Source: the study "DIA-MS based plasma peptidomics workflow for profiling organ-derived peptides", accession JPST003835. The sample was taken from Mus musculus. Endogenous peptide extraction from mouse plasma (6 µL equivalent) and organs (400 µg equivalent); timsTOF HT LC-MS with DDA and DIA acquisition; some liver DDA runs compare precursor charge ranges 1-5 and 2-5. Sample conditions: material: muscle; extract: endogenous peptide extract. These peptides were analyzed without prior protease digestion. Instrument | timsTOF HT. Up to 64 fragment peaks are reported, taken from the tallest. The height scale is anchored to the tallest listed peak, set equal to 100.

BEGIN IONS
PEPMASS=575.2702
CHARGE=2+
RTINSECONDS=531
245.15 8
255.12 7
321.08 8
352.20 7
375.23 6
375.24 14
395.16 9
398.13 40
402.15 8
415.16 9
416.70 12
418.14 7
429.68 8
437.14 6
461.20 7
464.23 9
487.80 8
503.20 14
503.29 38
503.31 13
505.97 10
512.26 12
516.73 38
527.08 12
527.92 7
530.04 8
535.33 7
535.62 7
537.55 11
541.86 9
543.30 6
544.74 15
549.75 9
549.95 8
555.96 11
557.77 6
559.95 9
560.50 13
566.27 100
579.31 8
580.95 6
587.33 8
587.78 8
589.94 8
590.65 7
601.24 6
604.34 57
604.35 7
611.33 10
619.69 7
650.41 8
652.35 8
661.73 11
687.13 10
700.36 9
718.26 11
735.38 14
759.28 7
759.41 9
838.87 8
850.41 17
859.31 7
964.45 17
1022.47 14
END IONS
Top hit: QGGGDMTQTRV (0.99)
Mods: none
Mass error: +1.2 ppm
Explained intensity: 43%
Bonds covered: 7 of 10
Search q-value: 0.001
Precursor neutral mass: 1148.526 Da
Peak labels:
y(3) 375.23
b(5)-NH3 398.13
b(5) 415.16
y(7)-H2O^2+ 416.70
y(4) 503.29
b(10)^2+ 516.73
parent-H2O^2+ 566.27
y(5) 604.34
y(6) 735.38
y(7) 850.41
b(9)-NH3 859.31
y(9) 964.45